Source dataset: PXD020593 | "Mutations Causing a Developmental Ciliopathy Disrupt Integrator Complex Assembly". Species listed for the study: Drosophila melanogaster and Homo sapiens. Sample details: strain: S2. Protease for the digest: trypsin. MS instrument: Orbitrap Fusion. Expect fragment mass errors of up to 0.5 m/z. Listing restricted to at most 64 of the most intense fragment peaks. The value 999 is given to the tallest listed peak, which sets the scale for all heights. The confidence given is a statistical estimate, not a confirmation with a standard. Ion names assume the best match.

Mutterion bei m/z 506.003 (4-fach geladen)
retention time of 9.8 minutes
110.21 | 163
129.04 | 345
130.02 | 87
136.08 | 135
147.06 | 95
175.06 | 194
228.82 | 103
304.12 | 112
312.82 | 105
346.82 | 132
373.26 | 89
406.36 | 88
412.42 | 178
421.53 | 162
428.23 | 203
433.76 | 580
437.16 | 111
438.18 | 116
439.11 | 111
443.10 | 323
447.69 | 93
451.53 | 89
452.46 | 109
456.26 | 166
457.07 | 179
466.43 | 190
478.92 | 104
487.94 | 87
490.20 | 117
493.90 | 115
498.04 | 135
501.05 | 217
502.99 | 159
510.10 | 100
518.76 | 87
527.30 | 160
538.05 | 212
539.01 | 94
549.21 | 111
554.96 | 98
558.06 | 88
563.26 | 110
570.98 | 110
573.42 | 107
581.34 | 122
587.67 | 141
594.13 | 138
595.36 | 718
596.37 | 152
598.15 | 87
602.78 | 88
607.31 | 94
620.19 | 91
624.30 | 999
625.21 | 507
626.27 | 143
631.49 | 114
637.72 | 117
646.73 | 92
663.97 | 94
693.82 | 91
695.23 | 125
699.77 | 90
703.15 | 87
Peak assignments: 175.06 y1 +R; 456.26 y4 +PLA; 527.30 y5 +A; 624.30 y6 +P; 693.82 y14 2+; 346.82 b6 2+; 595.36 b11 2+; 663.97 b12 2+ +H; 443.10 b12 3+; 129.04 a1; 607.31 y6-NH3 or a5; 625.21 y6 isotope
Call: RPPM[Oxidation]HGPDGNNHAPAPLAR
Match probability: 99%
Alternatives: none
Calculated mass: 2019.9810 Da | Share of listed intensity explained: 36% | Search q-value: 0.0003 | From protein: YTH domain-containing family protein (Ythdf, Q9VBZ5) | Observed mass: 2019.983 Da